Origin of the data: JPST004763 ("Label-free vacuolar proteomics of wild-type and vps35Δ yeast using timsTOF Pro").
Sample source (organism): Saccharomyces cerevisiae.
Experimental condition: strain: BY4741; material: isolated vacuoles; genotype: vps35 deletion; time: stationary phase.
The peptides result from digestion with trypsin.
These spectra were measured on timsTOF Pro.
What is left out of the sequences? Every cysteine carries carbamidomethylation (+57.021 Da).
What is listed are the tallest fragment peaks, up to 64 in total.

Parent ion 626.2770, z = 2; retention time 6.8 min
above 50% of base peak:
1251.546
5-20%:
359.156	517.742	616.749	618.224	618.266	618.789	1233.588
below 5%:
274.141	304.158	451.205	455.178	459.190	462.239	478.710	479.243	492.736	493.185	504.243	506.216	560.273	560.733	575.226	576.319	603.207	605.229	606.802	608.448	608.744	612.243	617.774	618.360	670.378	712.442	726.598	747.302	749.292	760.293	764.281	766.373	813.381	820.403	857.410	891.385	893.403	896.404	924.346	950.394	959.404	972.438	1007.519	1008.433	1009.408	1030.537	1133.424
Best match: KDDPEYAEER
Confidence: high, 90%
Modified residues: none
Mass error: -1.6 ppm
Cleavages seen: 4 of 9
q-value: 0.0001
Protein's organism: Saccharomyces cerevisiae
Stretches of unproven order: K1-D2, P4-Y6, A7-E8, E9-R10
Interpreted peaks:
304.158 y2
504.243 y4
893.403 y7
1008.433 y8
359.156 b3
617.774 precursor-NH3++
1251.546 precursor